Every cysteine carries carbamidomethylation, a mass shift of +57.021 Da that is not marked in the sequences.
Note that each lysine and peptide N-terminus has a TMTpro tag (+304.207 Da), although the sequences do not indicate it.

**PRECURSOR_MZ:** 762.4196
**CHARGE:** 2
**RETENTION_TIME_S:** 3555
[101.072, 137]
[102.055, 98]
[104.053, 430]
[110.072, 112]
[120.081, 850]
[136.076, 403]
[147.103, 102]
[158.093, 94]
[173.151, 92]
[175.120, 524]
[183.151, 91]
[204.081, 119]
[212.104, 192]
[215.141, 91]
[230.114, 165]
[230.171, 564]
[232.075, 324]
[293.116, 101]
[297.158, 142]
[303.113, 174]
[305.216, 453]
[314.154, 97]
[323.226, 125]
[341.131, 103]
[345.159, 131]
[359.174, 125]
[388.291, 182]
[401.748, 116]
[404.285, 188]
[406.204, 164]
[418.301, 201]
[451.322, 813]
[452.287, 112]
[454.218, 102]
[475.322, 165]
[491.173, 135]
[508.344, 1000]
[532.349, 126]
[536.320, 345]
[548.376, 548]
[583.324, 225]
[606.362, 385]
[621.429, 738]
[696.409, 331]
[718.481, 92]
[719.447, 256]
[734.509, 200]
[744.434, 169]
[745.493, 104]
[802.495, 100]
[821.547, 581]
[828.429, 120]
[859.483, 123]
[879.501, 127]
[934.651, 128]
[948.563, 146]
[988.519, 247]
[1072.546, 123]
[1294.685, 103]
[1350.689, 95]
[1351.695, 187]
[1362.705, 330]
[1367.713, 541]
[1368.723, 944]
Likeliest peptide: FMIYELFTR (very high)
Modifications: only the fixed ones
Molecular formula: C67[13C]7H111N13[15N]2O17S
Explained intensity: 28%
Bonds covered: 6 of 8
From protein: Dual specificity calcium/calmodulin-dependent 3',5'-cyclic nucleotide phosphodiesterase 1A (Pde1a, Q61481)
Protein's organism: Mus musculus
Precursor neutral mass: 1522.825 Da
Ion assignments: 102.055 imm(E), 104.053 imm(M), 120.081 imm(F), 136.076 imm(Y), 158.093 y1-NH3, 175.120 y1, 305.216 intact tag, 406.204 y3-NH3, 452.287 b1, 536.320 y4, 583.324 b2, 696.409 b3, 828.429 y6, 859.483 b4, 988.519 b5, 1072.546 y8

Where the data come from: Sample origin: Mus musculus. Conditions of this sample: material: medial prefrontal cortex. Digestion of the proteins employed trypsin. What were the spectra measured on? Orbitrap Fusion Lumos.